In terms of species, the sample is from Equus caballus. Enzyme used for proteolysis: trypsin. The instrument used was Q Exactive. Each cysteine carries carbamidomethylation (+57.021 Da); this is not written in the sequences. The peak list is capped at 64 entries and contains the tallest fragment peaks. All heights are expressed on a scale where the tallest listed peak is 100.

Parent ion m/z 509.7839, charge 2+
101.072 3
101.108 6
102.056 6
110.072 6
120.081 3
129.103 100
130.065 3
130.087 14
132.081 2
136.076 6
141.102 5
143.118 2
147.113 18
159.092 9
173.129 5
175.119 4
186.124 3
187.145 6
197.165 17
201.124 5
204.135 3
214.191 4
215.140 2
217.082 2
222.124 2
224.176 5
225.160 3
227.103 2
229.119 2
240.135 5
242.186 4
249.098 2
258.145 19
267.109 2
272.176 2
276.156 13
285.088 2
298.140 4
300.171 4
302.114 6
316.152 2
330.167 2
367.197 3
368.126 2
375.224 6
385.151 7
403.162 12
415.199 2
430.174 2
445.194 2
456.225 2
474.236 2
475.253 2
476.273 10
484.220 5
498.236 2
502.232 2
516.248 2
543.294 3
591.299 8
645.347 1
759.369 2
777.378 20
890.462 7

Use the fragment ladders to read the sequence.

A precursor at m/z 509.7839 with charge 2+ means a neutral mass of 1017.553 Da.

The y ions, taken from the C-terminus, build up from water plus a proton (19.018):
y1 147.113: +128.095 = K
y2 276.156: +129.043 = E
y3 375.224: +99.068 = V
y4 476.273: +101.049 = T
y5 591.299: +115.026 = D
y6 777.378: +186.079 = W
y7 890.462: +113.084 = L/I
Difference between MH+ and the last y ion: 128.10 = K

b ions in order from the N-terminus, measured from a proton (1.007):
b2 242.186: +241.179 = maybe K + L/I; order not shown
b4 543.294: +301.108 = maybe D + W; order not shown

Result: KIWDTVEK, 1017.549 Da (calculated). The mass differences alone cannot distinguish L from I.

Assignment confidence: 99%
Peak annotations: 129.103 [y1-H2O], 777.378 [y6], 258.145 [y2-H2O], 147.113 [y1], 130.087 [y1-NH3], 276.156 [y2], 403.162 [WDT internal], 476.273 [y4], 159.092 [imm. W], 591.299 [y5], 385.151 [WDT-H2O internal], 890.462 [y7], 102.056 [imm. E], 101.108 [a1], 375.224 [y3], 224.176 [b2-H2O], 214.191 [a2], 298.140 [DTV-H2O internal], 242.186 [b2], 225.160 [b2-NH3], 543.294 [b4], 415.199 [IWD internal], 516.248 [IWDT internal], 445.194 [DTVE internal], 316.152 [DTV internal], 330.167 [TVE internal], 502.232 [WDTV internal], 759.369 [y6-H2O]